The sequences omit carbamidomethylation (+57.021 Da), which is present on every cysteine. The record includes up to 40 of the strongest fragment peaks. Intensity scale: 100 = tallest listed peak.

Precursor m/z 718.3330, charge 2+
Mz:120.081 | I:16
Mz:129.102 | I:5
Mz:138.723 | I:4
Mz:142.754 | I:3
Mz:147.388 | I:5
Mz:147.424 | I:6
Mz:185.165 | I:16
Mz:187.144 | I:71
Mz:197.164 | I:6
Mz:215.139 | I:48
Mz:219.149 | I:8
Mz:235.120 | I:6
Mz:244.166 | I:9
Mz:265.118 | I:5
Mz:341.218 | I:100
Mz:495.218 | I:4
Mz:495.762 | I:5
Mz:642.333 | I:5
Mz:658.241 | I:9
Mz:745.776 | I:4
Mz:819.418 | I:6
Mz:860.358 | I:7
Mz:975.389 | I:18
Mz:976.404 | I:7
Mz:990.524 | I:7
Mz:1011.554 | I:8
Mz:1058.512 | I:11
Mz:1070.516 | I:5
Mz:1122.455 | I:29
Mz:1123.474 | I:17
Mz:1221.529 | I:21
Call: TLVFDDSDSDPPK
How sure: 0.99
Lower-ranked matches: none
Theoretical neutral mass: 1434.6515 Da; Mass error: -0.0 ppm; Share of listed intensity explained: 69%; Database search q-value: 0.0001; Precursor neutral mass: 1434.651 Da
Fragment ions:
120.081: immonium F
129.102: y1-H2O
187.144: a2
215.139: b2
244.166: y2
341.218: y3
860.358: y8
975.389: y9
1122.455: y10
1221.529: y11

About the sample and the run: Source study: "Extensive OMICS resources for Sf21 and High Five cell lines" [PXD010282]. The study's record names Spodoptera frugiperda and Trichoplusia ni. Recorded for this sample: strain: High Five; material: cells; extract: tryptic peptides, high pH reversed-phase prefractionated; method: MaxQuant Andromeda peak list, HCD FTMS. Proteolysis was carried out with trypsin. These are deconvoluted peaks, so an ion of higher charge, the precursor included, can appear at its 1+ m/z.